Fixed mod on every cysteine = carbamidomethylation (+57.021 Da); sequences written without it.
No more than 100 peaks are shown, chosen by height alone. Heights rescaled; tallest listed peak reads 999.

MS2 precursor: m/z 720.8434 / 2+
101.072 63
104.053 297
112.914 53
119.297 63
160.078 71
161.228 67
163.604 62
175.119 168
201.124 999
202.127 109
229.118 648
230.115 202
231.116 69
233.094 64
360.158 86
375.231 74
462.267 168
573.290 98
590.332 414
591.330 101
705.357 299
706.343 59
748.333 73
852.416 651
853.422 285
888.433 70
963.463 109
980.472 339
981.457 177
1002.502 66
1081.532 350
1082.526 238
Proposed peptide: DLMTQFDQSSLR, probability 99%
Modifications: none
Error: +0.5 ppm
Bonds covered: 9 of 11
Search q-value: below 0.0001
From protein: Biotin carboxyl carrier protein of acetyl-CoA carboxylase (accB, A0A0H2ZN18)
Residues: 8-19
Taxon: Streptococcus pneumoniae
Stretches of unproven order: D1-L2, S10-L11
Fragment annotation: 175.119 -> y1+; 375.231 -> y3+; 462.267 -> y4+; 590.332 -> y5+; 705.357 -> y6+; 852.416 -> y7+; 980.472 -> y8+; 1081.532 -> y9+; 229.118 -> b2+; 360.158 -> b3+; 573.290 -> y5-NH3+; 963.463 -> y8-NH3+; 201.124 -> a2+; 230.115 -> int(TQ); 233.094 -> int(MT); 101.072 -> immonium Q; 104.053 -> immonium M; 202.127 -> a2+ M+1; 591.330 -> y5+ M+1; 853.422 -> y7+ M+1

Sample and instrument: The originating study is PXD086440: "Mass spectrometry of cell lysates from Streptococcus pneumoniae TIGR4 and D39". The study's record names Streptococcus pneumoniae TIGR4 and Streptococcus pneumoniae D39. The sample: strain: TIGR4; genotype: wild type; material: cell lysate; extract: size-exclusion fractions 4-5, >10 kDa, SDS-PAGE band. Proteins were proteolysed with trypsin. The mass spectrometer used for acquisition was Q Exactive HF.